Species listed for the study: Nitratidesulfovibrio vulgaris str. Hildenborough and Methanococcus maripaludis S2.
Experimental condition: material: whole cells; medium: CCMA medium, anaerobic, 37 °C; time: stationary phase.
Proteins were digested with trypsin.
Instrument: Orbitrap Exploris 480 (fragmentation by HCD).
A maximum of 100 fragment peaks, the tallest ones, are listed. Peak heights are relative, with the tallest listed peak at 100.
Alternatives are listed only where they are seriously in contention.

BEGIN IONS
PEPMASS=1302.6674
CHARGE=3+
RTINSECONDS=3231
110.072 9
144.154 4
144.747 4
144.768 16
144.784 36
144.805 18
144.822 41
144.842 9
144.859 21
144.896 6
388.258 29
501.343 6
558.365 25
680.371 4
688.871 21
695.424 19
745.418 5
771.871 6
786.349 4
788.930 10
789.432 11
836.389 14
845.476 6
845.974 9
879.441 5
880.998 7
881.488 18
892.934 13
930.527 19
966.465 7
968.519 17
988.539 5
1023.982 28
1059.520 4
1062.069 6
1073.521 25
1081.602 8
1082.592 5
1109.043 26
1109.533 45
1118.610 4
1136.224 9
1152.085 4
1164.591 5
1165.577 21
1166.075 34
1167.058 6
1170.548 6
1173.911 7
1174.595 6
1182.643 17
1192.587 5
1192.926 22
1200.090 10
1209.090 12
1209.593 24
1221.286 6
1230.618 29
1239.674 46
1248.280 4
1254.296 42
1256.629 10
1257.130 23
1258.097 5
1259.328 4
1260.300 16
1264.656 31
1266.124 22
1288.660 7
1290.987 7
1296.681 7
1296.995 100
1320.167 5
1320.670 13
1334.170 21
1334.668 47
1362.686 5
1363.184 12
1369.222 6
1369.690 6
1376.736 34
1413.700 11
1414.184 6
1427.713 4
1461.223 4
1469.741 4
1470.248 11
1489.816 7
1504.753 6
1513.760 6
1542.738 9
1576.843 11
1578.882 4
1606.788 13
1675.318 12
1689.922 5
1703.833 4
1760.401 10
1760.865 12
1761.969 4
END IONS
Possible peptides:
  DKHEFERVESAVDEIFDVALSLHGTLSGEHGIGLAK (confident, 99%)
PTMs: none | Mass error: +5.3 ppm | Matched intensity: 59% | Source protein: Glycolate oxidase, subunit GlcD (glcD, Q726S9) | Residues: 389-424 | Taxon: Nitratidesulfovibrio vulgaris | Neutral mass: 3904.980 Da
Fragment annotation:
m/z 110.07: imm H
m/z 388.26: y4
m/z 501.34: y5
m/z 558.37: y6
m/z 680.37: y14-NH3++
m/z 688.87: y14++
m/z 695.42: y7
m/z 745.42: y15++
m/z 771.87: b13++
m/z 786.35: b6
m/z 788.93: y16++
m/z 789.43: y16++ M+1
m/z 836.39: b14++
m/z 845.48: y17++
m/z 845.97: y17++ M+1
m/z 881.00: y18++
m/z 881.49: y9
m/z 892.93: b15++
m/z 930.53: y19++
m/z 966.47: b16++
m/z 968.52: y10
m/z 1023.98: b17++
m/z 1073.52: b18++
m/z 1081.60: y11
m/z 1109.04: b19++
m/z 1165.58: b20++
m/z 1166.08: b20++ M+1
m/z 1170.55: b9
m/z 1182.64: y12
m/z 1200.09: b21-H2O++
m/z 1209.09: b21++
m/z 1209.59: b21++ M+1
m/z 1239.67: y13
m/z 1256.63: b22-H2O++
m/z 1257.13: b22-NH3++
m/z 1296.68: parent-H2O+++
m/z 1297.00: parent-NH3+++
m/z 1334.17: b23++
m/z 1334.67: b23++ M+1
m/z 1362.69: b24++
m/z 1363.18: b24++ M+1
m/z 1376.74: y14
m/z 1427.71: b12
m/z 1461.22: b26-NH3++
m/z 1469.74: b26++
m/z 1470.25: b26++ M+1
m/z 1489.82: y15
m/z 1504.75: b27-NH3++
m/z 1542.74: b13
m/z 1576.84: y16
m/z 1689.92: y17